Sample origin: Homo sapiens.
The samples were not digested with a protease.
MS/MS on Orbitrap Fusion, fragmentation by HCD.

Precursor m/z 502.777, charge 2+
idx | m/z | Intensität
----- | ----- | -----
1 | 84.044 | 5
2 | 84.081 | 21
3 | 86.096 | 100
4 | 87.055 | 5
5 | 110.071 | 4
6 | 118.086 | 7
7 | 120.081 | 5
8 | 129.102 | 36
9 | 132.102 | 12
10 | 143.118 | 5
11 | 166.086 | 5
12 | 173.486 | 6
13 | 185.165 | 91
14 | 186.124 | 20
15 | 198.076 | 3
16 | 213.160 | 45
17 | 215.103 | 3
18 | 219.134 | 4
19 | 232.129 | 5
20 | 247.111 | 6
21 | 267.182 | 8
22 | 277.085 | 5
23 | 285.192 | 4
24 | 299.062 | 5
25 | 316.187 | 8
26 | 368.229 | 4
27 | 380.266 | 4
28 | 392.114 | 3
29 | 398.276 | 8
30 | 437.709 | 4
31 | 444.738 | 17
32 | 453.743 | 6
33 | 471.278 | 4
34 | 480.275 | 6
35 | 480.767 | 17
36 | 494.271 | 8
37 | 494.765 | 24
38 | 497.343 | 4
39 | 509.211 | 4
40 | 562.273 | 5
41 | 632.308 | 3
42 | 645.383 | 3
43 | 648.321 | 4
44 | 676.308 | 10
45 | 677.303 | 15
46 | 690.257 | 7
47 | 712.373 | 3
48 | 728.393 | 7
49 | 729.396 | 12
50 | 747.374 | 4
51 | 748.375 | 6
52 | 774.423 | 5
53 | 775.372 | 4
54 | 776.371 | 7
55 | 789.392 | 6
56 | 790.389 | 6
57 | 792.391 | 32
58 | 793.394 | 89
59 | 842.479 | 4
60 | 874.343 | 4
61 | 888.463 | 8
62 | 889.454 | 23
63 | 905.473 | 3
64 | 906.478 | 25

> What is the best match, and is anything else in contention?
VLGKVM(+15.99)ENV, 0.99

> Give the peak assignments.
84.044 imm E-H2O
84.081 imm K-NH3
86.096 imm L/I
87.055 imm N
118.086 y1
185.165 a2
213.160 b2
215.103 y2-NH3
232.129 y2
285.192 internal GKV
380.266 b4-H2O
398.276 b4
497.343 b5
728.393 y7-CH4SO
775.372 y7-NH3
792.391 y7
905.473 y8

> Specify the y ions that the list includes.
y1, y2, y7 and y8.

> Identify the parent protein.
B-cell lymphoma/leukemia 11B (BCL11B, Q9C0K0), residues 594 to 602.

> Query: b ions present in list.
b2, b4 and b5.

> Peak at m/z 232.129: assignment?
m/z 232.129, ion y2, the last 2 residues (NV), charge 1+.